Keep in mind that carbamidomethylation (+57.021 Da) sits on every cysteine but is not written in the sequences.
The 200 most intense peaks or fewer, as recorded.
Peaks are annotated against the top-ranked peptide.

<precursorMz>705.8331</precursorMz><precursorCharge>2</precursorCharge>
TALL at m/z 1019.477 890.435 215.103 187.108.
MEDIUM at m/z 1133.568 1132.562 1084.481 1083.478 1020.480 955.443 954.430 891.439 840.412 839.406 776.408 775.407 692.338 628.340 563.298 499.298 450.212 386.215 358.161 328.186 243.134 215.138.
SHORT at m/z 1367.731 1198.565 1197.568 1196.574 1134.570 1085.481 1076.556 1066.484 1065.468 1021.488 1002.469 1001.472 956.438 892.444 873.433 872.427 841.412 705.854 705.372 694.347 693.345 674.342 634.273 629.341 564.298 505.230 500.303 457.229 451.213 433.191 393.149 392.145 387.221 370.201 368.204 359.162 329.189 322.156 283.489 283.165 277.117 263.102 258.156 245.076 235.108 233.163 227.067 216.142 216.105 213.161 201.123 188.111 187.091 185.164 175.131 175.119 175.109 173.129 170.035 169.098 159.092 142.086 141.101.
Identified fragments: 175.119: y(1); 322.156: y(2); 450.212: y(3); 563.298: y(4); 692.338: y(5); 839.406: y(6); 954.430: y(7); 1083.478: y(8); 215.103: b(2); 328.186: b(3); 457.229: b(4); 258.156: y(2)-CH4SO; 386.215: y(3)-CH4SO; 499.298: y(4)-CH4SO; 628.340: y(5)-CH4SO; 775.407: y(6)-CH4SO; 890.435: y(7)-CH4SO; 1019.477: y(8)-CH4SO; 1065.468: y(8)-H2O; 1132.562: y(9)-CH4SO; 187.108: a(2); 185.164: int. VL-CO; 213.161: int. VL; 215.138: int. LE-CO; 227.067: int. ED-H2O; 235.108: int. DF-CO; 243.134: int. LE; 245.076: int. ED; 263.102: int. DF; 277.117: int. FE; 358.161: int. LED; 392.145: int. EDF; 505.230: int. LEDF; 188.111: a(2) 13C; 216.105: b(2) 13C; 216.142: int. LE-CO 13C; 329.189: b(3) 13C; 359.162: int. LED 13C; 387.221: y(3)-CH4SO 13C; 393.149: int. EDF 13C; 451.213: y(3) 13C; 500.303: y(4)-CH4SO 13C; 564.298: y(4) 13C; 629.341: y(5)-CH4SO 13C; 693.345: y(5) 13C; 694.347: y(5) 13C2; 776.408: y(6)-CH4SO 13C; 840.412: y(6) 13C; 841.412: y(6) 13C2; 891.439: y(7)-CH4SO 13C; 892.444: y(7)-CH4SO 13C2; 1020.480: y(8)-CH4SO 13C; 1021.488: y(8)-CH4SO 13C2; 1084.481: y(8) 13C; 1085.481: y(8) 13C2; 1133.568: y(9)-CH4SO 13C; 1134.570: y(9)-CH4SO 13C2
Ranked matches:
  DVLEDFEIQM(ox)R | confident
Modifications: oxidation on M10
Formula: C60H95N15O22S
Calculated mass: 1409.6497 Da
Explained intensity: 88%
Cleavages seen: 9 of 10
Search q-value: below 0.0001
Residues whose order the peaks leave open: D1-V2

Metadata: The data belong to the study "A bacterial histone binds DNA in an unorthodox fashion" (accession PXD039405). The sample: organism: Bdellovibrio bacteriovorus; material: cells; extract: whole cell extract; method: Q Exactive, HCD, 120 min gradient. Digestion: trypsin. How were the ions fragmented? By HCD.